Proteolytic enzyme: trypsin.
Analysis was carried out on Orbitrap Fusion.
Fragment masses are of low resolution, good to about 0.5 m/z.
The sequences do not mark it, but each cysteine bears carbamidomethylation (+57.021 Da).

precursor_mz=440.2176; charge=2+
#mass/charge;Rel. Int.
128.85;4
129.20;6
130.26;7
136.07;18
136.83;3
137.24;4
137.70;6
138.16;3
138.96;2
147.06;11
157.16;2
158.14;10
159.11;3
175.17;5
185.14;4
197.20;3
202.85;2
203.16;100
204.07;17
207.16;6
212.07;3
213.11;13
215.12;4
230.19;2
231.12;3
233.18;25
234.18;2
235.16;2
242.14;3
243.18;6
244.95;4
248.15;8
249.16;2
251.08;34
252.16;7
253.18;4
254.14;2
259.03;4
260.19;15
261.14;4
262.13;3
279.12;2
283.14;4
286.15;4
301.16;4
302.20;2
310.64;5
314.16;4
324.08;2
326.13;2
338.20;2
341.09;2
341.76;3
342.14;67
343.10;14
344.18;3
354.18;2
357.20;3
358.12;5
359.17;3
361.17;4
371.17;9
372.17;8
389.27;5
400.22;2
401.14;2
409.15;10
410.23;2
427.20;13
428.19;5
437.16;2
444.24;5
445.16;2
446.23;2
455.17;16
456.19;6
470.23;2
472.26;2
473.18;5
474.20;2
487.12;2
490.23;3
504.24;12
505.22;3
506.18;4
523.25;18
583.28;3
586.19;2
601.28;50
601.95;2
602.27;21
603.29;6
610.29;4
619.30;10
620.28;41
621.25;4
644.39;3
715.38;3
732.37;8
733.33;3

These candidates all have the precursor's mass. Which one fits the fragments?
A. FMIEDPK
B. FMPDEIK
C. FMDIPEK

Candidate B, FMPDEIK.

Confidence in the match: 0.99
Peak identities:
* 147.06 = y1
* 242.14 = y2-H2O
* 243.18 = y2-NH3
* 251.08 = a2
* 260.19 = y2
* 279.12 = b2
* 358.12 = b3-H2O
* 371.17 = y3-H2O
* 389.27 = y3
* 473.18 = b4-H2O
* 504.24 = y4
* 505.22 = y4 isotope
* 583.28 = y5-H2O
* 601.28 = y5
* 620.28 = b5
* 621.25 = b5 isotope
* 732.37 = y6